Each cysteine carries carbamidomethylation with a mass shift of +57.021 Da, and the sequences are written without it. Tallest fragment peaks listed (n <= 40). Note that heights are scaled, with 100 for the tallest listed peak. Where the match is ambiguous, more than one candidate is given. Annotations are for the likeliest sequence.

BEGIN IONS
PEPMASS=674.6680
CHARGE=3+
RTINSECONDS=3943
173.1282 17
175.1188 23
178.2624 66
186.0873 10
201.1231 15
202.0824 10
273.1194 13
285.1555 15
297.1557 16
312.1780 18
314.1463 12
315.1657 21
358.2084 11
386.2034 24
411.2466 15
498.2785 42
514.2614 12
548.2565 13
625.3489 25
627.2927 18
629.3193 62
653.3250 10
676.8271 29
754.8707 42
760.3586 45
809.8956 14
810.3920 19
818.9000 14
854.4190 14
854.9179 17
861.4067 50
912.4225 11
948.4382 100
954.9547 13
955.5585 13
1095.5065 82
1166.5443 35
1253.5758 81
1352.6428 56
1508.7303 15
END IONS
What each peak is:
948.4382,y8
1095.5065,y9
1253.5758,y11
629.3193,y5
1352.6428,y12
861.4067,y7
760.3586,y6
498.2785,y4
754.8707,y14(2+)
1166.5443,y10
676.8271,y12(2+)
386.2034,b4
175.1188,y1
315.1657,b3
810.3920,y15-NH3(2+)
312.1780,y2
627.2927,y11(2+)
854.9179,y16(2+) iso1
173.1282,a2
297.1557,b3-H2O
411.2466,y3
1508.7303,y14
285.1555,internal QGV
201.1231,b2
854.4190,y16(2+)
818.9000,y15(2+)
809.8956,y15-H2O(2+)
954.9547,y18(2+)
548.2565,y9(2+)
273.1194,internal SNA
514.2614,b5
314.1463,internal NAQ
358.2084,a4
186.0873,internal NA
202.0824,internal SN
653.3250,b7-NH3
Putative peptide: LSNAQGVVSAFSTMMSVHR
Certainty: confident
Competing matches: none close
Molecular formula: C85H140N26O27S2 | Error: -0.0 ppm | Share of listed intensity explained: 90% | Precursor neutral mass: 2020.982 Da | Stretches of unproven order: G6-V7

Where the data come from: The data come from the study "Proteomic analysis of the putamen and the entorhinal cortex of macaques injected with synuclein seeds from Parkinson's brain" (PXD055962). Putamen and entorhinal cortex patches lysed in RIPA; 5 µg protein short SDS-PAGE, in-gel trypsin digestion, peptide extraction; label-free LC-MS/MS on Orbitrap Fusion Lumos. Conditions of this sample: organism: Papio (baboon). The enzyme used for digestion was trypsin. The fragmentation method was HCD, and the measurements were made on Orbitrap Fusion Lumos.